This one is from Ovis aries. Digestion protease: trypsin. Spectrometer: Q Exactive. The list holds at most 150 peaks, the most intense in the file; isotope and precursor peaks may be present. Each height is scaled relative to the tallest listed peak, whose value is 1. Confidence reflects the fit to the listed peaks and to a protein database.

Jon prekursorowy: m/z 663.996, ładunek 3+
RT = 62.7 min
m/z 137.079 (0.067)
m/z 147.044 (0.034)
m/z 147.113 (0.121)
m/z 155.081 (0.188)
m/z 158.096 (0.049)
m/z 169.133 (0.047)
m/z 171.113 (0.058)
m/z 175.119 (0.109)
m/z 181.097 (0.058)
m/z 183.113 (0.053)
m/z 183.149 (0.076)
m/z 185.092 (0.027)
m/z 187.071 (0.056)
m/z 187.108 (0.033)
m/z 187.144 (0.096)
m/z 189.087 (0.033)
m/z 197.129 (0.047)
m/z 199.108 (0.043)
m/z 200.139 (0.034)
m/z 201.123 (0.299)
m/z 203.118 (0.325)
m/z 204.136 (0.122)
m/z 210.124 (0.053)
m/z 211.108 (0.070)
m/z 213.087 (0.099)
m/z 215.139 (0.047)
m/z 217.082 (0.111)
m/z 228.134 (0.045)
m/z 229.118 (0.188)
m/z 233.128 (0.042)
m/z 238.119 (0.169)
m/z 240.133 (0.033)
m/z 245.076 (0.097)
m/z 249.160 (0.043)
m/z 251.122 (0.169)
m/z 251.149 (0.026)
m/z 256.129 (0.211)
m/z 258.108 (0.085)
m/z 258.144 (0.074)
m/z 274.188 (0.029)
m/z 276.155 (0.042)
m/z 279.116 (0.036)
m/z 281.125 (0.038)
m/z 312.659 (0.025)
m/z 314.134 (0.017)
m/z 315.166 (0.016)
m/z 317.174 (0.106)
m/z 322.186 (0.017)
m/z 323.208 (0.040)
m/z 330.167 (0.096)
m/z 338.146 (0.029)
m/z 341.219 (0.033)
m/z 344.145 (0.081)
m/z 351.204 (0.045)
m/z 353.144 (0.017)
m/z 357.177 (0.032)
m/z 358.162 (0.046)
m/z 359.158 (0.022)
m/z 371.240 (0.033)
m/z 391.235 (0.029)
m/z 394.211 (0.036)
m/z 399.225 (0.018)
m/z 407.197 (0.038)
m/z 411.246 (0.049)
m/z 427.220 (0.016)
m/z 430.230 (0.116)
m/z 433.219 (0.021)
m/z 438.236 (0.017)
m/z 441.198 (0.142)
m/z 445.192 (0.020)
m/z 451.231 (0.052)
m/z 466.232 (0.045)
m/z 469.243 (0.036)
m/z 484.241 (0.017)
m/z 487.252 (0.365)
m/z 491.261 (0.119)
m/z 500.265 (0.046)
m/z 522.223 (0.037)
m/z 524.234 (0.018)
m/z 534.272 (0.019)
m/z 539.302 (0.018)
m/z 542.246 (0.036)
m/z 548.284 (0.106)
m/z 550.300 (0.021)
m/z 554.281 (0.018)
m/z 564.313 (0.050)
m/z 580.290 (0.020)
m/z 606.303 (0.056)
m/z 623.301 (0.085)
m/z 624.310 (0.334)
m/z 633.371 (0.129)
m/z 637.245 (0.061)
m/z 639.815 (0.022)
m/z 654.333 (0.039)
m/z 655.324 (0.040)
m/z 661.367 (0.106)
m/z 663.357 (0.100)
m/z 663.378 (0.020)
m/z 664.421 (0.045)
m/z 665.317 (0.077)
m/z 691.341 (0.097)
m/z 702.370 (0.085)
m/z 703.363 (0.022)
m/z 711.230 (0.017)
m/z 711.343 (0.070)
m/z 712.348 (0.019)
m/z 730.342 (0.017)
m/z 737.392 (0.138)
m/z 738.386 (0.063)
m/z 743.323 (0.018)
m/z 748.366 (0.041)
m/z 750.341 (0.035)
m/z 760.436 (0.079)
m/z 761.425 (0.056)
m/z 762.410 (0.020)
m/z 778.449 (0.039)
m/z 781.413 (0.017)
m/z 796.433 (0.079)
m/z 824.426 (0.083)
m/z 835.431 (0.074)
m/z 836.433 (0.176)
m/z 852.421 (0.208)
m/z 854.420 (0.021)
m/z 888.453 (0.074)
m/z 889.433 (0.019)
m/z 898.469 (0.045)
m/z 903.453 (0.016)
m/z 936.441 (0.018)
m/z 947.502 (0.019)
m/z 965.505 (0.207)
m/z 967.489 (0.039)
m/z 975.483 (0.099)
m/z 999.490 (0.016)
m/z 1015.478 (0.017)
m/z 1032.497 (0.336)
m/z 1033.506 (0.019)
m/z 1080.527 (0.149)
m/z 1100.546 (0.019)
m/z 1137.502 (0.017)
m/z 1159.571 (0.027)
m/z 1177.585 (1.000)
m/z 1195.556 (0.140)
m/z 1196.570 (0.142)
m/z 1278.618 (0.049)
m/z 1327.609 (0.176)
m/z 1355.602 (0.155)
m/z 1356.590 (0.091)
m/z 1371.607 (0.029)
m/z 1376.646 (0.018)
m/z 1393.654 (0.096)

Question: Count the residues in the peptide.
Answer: 19 amino acid residues.

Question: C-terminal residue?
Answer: Lysine (K).

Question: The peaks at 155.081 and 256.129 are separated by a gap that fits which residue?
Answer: Observed 101.048, residue mass 101.048, matched to threonine (T).

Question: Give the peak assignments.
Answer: 147.113 y1; 204.136 y2; 430.230 y4; 487.252 y5; 624.310 y6; 312.659 y6++; 737.392 y7; 852.421 y8; 965.505 y9; 1080.527 y10; 1177.585 y11; 639.815 y12++; 1393.654 y13; 155.081 b2; 256.129 b3; 484.241 b5; 187.108 y2-NH3; 315.166 y3-H2O; 469.243 y5-H2O; 606.303 y6-H2O; 947.502 y9-H2O; 1159.571 y11-H2O; 580.290 y11-H2O++; 238.119 b3-H2O; 351.204 b4-H2O; 466.232 b5-H2O; 228.134 a3; 314.134 internal-DTP; 330.167 internal-TLD; 344.145 internal-DID; 427.220 internal-PTLD; 441.198 internal-PDID; 445.192 internal-DIDT; 554.281 internal-PDIDI; 691.341 internal-PDIDIH

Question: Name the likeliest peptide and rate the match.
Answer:
* GPTLDIDTPDIDIHGPEGK - firm, 99%

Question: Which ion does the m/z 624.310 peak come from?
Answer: That's y6 at m/z 624.310, in other words the last 6 residues (HGPEGK), charge 1+.

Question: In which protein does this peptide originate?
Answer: PDZ domain-containing protein (JEQ12_011133, A0A835ZU67), residues 4592 to 4610 (shared; other genes: 1).

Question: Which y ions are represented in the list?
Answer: y1, y2, y4, y5, y6, y7, y8, y9, y10, y11, y12 and y13.